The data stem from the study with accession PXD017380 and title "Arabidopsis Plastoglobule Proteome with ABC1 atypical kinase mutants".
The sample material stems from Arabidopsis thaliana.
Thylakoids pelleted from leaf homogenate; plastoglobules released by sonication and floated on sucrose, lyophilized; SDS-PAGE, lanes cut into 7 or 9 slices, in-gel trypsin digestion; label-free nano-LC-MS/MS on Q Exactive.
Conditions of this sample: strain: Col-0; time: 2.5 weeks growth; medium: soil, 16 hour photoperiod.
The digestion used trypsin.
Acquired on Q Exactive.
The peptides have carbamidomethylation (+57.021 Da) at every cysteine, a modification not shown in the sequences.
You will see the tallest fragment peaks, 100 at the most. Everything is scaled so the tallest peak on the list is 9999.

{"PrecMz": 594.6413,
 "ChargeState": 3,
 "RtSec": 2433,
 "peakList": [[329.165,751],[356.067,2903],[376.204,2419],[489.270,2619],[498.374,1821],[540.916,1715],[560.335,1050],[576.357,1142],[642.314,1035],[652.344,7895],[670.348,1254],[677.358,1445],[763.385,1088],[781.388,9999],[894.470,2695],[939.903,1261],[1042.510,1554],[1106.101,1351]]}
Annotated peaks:
m/z 652.344: y5
m/z 670.348: b7
m/z 781.388: y6
m/z 894.470: y7
ID: IEAVAGEAFIEYINSR (confidence 90%)
PTMs: none; Formula: C80H124N20O26; Monoisotopic mass: 1780.8996 Da; Bonds covered: 4 of 15; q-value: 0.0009; Measured neutral mass: 1780.902 Da; Stretches of unproven order: I1-E7, A8-F9, Y12-R16